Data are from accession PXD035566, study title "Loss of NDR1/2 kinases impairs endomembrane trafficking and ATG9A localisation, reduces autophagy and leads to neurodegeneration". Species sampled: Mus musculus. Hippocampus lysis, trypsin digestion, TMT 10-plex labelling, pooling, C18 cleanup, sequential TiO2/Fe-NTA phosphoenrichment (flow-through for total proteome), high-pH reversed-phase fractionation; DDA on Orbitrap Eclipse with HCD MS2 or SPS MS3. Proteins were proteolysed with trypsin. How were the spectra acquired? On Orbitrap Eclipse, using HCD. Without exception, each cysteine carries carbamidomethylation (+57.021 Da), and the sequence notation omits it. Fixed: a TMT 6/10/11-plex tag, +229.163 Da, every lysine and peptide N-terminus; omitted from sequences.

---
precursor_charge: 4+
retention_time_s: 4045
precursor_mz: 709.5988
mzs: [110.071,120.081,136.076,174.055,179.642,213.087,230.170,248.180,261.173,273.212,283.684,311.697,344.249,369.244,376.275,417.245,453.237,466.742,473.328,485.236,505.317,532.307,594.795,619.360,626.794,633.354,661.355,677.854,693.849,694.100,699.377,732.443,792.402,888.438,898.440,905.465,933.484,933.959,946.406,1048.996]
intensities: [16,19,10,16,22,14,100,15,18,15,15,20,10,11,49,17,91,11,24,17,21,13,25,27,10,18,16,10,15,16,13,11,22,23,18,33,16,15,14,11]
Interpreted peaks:
120.081: F immonium
136.076: Y immonium
230.170: cleaved tag
376.275: y1+
485.236: b6++
505.317: y2+
532.307: b2-NH3+
619.360: y3+
626.794: b9++
633.354: b3-NH3+
661.355: y8++
732.443: y4+
792.402: y10++
898.440: y12++
905.465: b6-CH4SO+
933.484: y5-NH3+
933.959: y13++
Best match: RYTM(+15.99)GDAPDFDRSQW(+31.99)LNEK
Confidence in the match: 0.35